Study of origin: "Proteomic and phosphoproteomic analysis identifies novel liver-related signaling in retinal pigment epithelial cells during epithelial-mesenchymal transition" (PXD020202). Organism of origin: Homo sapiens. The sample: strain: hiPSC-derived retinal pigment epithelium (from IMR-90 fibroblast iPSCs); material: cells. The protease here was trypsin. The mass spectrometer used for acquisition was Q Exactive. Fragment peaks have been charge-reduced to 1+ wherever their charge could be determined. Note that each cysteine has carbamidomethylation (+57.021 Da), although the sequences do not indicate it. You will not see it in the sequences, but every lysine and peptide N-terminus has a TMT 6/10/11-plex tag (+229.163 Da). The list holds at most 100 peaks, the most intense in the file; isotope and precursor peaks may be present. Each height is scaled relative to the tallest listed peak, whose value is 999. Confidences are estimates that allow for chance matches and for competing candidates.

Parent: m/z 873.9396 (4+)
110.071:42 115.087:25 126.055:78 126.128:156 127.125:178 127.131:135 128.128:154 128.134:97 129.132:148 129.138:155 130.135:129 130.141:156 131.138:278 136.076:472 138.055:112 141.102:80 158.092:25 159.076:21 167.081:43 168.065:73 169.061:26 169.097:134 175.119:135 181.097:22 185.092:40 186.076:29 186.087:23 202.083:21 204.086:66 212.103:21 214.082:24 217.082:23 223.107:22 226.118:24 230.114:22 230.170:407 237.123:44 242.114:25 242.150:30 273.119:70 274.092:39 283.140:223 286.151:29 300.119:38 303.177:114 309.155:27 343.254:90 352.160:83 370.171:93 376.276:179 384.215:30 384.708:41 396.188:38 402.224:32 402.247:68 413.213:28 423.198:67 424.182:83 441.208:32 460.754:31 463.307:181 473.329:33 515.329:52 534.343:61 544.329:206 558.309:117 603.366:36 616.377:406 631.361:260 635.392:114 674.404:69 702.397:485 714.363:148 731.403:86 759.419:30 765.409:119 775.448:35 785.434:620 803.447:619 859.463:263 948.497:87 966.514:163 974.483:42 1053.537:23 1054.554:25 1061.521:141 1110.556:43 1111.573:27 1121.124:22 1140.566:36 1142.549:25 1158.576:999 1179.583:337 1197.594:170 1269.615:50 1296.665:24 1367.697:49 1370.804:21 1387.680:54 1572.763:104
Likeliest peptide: ISNSATYSGSVAPANSALGQTQPSDQDTLVQR
Probability correct: 99%
Also possible: nothing close
Elemental formula: C143[13C]4H239N42[15N]O55
Calculated mass: 3491.7331 Da
Precursor mass error: -1.1 ppm
Bonds covered: 23 of 31
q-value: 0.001
From protein: PDZ and LIM domain protein 5 (PDLIM5, Q96HC4)
Protein's organism: Homo sapiens
Observed mass: 3491.729 Da
Residues whose order the peaks leave open: S2-N3, P13-L18, G19-Q20, T21-Q22
Labelled peaks:
ion	m/z
y1	175.119
y2	303.177
y3	402.247
y4	515.329
y5	616.377
y6	731.403
y7	859.463
y8	974.483
y9	1061.521
y10	1158.576
y12	1387.680
y14	1572.763
b1	343.254
b3	544.329
b4	631.361
b5	702.397
b6	803.447
b7	966.514
b8	1053.537
b9	1110.556
b10	1197.594
b11	1296.665
b12	1367.697
y1-NH3	158.092
y2-NH3	286.151
y10-H2O	1140.566
y11-NH3	1269.615
b6-H2O	785.434
b7-H2O	948.497
b10-H2O	1179.583
a4	603.366
a5	674.404
a6	775.448
internal AP-CO	141.102
internal SA	159.076
internal PS-H2O	167.081
internal AP	169.097
internal PS	185.092
internal AN	186.087
internal SN	202.083
internal QT-H2O	212.103
internal DT	217.082
internal QP	226.118
internal QT	230.114
internal ALG	242.150
internal NSA	273.119
internal PAN	283.140
internal PSD	300.119
internal PANS	370.171
internal PANSA	441.208
imm. Y	136.076
tag ion	230.170
tag reporter	126.128
tag reporter	127.125
tag reporter	127.131
tag reporter	128.128
tag reporter	128.134
tag reporter	129.132
tag reporter	129.138
tag reporter	130.135
tag reporter	130.141
tag reporter	131.138